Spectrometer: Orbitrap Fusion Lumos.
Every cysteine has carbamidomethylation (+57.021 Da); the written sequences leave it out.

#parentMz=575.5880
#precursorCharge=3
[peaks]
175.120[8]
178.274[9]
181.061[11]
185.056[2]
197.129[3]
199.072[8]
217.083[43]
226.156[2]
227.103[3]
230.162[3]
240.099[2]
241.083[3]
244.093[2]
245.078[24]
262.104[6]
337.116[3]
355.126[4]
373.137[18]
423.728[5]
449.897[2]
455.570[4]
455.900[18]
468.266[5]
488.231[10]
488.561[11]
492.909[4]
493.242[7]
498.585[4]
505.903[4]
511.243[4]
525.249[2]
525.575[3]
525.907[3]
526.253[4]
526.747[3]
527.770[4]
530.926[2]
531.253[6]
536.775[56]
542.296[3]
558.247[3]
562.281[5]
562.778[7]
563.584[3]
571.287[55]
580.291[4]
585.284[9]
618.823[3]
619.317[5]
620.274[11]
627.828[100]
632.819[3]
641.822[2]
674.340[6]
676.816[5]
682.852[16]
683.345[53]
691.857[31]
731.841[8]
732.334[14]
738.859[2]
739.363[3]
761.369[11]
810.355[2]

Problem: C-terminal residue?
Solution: R, that is, arginine.

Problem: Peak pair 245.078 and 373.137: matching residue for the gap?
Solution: The interval measures 128.059 and matches glutamine (Q), residue mass 128.059.

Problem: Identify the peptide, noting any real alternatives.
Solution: DEQLS(ph)PEEEEKRR (almost certain)

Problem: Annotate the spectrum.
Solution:
- y1, 175.120
- a2, 217.083
- int PE, 227.103
- y3(2+), 230.162
- b2, 245.078
- b3-18, 355.126
- b3, 373.137
- y6(2+), 423.728
- y8-18(2+), 527.770
- y8(2+), 536.775
- y9-98(2+), 571.287
- y9(2+), 620.274
- y10-98(2+), 627.828
- y10(2+), 676.816
- y11-98(2+), 691.857
- y11-18(2+), 731.841
- y11-17(2+), 732.334

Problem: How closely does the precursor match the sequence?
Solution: By calculation the m/z is 575.5878, which means an error of +0.4 ppm.

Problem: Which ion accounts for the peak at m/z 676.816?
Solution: The ion observed at m/z 676.816 is y10(2+). It represents the last 10 residues (LSPEEEEKRR), charge 2+.